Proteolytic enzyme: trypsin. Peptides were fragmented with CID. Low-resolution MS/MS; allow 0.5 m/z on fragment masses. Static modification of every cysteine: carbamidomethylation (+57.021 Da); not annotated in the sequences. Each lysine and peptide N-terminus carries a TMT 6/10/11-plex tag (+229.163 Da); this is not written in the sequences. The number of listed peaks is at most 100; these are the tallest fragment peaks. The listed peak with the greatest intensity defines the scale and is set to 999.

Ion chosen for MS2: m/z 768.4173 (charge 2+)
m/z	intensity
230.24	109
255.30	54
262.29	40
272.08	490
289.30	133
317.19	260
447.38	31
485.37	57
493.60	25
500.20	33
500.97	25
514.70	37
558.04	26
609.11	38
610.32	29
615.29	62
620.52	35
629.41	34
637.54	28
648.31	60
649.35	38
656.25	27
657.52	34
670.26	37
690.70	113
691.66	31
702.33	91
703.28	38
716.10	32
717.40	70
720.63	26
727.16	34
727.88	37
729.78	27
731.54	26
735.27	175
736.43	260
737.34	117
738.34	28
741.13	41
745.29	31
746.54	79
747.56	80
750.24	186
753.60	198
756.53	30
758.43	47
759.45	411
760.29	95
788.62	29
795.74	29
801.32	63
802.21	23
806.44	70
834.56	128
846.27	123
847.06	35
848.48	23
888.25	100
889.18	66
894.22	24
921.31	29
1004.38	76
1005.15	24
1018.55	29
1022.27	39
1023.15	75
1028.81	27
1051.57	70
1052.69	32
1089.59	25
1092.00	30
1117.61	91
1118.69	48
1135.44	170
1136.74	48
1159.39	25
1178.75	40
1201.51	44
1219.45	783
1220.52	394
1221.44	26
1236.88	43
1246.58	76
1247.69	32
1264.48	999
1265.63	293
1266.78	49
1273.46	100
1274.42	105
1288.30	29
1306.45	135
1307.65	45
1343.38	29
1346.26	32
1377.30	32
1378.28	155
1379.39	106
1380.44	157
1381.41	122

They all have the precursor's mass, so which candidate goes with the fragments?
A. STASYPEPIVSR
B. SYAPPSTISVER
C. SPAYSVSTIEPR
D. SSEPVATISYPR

Best fit: C

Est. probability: 0.99
Fragment assignments: y2 at 272.08 | y5 at 615.29 | y6 at 702.33 | y7 at 801.32 | y8 at 888.25 | y11 at 1219.45 | b1 at 317.19 | b4 at 648.31 | b5 at 735.27 | b7 at 921.31 | b9 at 1135.44 | b10 at 1264.48 | y11-H2O at 1201.51 | b8-H2O at 1004.38 | b9-H2O at 1117.61 | b10-H2O at 1246.58 | prec-H2O++ at 759.45 | y6 isotope at 703.28 | y7 isotope at 802.21 | y8 isotope at 889.18 | b9-H2O isotope at 1118.69 | y11 isotope at 1220.52 | b10-H2O isotope at 1247.69 | b10 isotope at 1265.63